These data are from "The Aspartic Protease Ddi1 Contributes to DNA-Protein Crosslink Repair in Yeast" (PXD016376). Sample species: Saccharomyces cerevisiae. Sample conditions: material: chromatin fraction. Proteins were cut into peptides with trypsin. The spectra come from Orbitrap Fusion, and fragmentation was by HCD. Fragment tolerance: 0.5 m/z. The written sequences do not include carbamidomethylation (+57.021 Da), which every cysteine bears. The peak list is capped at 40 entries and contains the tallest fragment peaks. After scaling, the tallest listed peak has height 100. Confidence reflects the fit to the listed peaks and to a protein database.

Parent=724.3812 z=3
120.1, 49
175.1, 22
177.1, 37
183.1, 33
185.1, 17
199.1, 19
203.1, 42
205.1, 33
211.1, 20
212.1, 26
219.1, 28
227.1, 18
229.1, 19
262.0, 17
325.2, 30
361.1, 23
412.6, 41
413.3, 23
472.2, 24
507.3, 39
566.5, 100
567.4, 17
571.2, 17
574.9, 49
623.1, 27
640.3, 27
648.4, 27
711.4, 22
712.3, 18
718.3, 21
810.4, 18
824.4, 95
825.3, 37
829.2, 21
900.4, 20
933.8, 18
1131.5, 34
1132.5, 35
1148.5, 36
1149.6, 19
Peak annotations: 120.1 imm F | 177.1 a2 | 185.1 y1 | 205.1 b2 | 412.6 y6++ | 574.9 y9++ | 648.4 y10++ | 718.3 prec-H2O+++ | 824.4 y6 | 825.3 y6 13C | 933.8 y15++ | 1148.5 y9 | 1149.6 y9 13C
Leading candidate: GFTPINFVFPNLPLEHYR[+10.0083]
Chance of being right: 90%
Modified residues: a heavy SILAC label on R18
Molecular formula: C99[13C]6H149N21[15N]4O25
Precursor error: -1.0 ppm
Cleavages seen: 6 of 17
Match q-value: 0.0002
Protein: Lanosterol 14-alpha demethylase CYP51 (ERG11, P10614)
Protein positions: 235-252
Organism: Saccharomyces cerevisiae